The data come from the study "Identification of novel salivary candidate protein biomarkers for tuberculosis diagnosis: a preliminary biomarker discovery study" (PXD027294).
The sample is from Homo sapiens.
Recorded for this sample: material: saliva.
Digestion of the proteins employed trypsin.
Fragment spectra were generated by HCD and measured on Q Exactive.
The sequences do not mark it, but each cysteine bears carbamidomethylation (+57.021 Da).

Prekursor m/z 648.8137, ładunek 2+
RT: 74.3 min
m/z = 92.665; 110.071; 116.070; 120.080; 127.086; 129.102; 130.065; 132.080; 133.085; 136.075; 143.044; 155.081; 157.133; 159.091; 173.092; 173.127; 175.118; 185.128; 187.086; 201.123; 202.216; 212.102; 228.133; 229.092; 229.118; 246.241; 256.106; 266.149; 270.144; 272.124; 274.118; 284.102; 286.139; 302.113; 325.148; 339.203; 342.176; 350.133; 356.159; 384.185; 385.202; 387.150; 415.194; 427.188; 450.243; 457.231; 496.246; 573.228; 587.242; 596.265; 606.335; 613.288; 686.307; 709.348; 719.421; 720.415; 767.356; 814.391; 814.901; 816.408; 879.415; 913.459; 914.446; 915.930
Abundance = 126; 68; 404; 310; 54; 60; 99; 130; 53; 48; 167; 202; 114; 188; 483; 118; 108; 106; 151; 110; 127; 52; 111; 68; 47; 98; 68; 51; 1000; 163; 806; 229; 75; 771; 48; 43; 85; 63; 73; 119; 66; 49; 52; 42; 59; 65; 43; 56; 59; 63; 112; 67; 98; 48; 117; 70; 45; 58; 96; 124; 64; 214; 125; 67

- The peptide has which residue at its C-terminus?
  P, that is, proline.

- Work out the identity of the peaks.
  y1 = 116.07, y2 = 173.09, y3 = 270.14, y4 = 384.19, b2 = 302.11, b3 = 415.19, b5 = 587.24, b6 = 686.31, y2-H2O = 155.08, b2-H2O = 284.10, a2 = 274.12, internal ID-CO = 201.12, internal NP = 212.10, internal LN = 228.13, internal NN = 229.09, internal ID = 229.12, internal DGV = 272.12, internal IDG = 286.14, internal LNN = 342.18, imm(W) = 159.09

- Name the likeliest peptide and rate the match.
  DWIDGVLNNPGP
Estimated confidence: 99%

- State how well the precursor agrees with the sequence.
  Error -1.4 ppm vs. calculated m/z 648.8146.

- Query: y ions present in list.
  y1, y2, y3 and y4.

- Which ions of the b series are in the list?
  b2, b3, b5 and b6.

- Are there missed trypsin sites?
  No missed cleavages.